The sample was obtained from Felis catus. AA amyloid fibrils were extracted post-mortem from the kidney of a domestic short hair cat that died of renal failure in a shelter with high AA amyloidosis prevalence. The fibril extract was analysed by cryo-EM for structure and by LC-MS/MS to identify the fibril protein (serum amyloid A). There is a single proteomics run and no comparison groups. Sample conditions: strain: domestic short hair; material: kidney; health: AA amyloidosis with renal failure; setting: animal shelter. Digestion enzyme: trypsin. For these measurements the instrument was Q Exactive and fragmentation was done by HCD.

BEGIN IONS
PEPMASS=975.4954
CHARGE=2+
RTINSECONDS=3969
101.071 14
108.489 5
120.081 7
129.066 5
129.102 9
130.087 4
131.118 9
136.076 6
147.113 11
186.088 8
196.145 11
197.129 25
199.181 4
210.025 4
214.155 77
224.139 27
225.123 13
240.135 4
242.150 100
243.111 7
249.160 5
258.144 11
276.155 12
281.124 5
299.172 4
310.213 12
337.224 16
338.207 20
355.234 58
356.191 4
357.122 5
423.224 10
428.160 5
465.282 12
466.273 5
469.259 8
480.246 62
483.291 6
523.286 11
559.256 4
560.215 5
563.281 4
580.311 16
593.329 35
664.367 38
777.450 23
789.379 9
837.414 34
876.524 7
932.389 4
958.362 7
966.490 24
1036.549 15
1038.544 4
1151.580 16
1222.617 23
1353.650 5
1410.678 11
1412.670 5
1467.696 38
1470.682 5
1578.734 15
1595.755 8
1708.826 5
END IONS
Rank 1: QLIQGGMADC(cam)VLALGFEK (confidence 99%)
Modified residues: carbamidomethylation on C10
Chemical formula: C85H140N22O26S2
Share of listed intensity explained: 81%
Cleavages seen: 16 of 17
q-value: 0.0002
Source protein: Sterol carrier protein 2 (SCP2, A0ABI7ZBT2)
Location: 120-137
Order not fixed by the main ion series: Q1-L2
Annotation: 147.113 y1, 276.155 y2, 423.224 y3, 480.246 y4, 593.329 y5, 664.367 y6, 777.450 y7, 876.524 y8, 1036.549 y9, 1151.580 y10, 1222.617 y11, 1353.650 y12, 1410.678 y13, 1467.696 y14, 1595.755 y15, 1708.826 y16, 242.150 b2, 355.234 b3, 483.291 b4, 129.102 y1-H2O, 130.087 y1-NH3, 258.144 y2-H2O, 1578.734 y15-NH3, 789.379 y15-H2O 2+, 224.139 b2-H2O, 225.123 b2-NH3, 337.224 b3-H2O, 338.207 b3-NH3, 465.282 b4-H2O, 523.286 b5-NH3, 580.311 b6-NH3, 101.071 a1, 214.155 a2, 966.490 precursor-H2O 2+, 186.088 QG internal, 243.111 QGG internal, 299.172 IQG internal, 356.191 IQGG internal, 120.081 imm(F)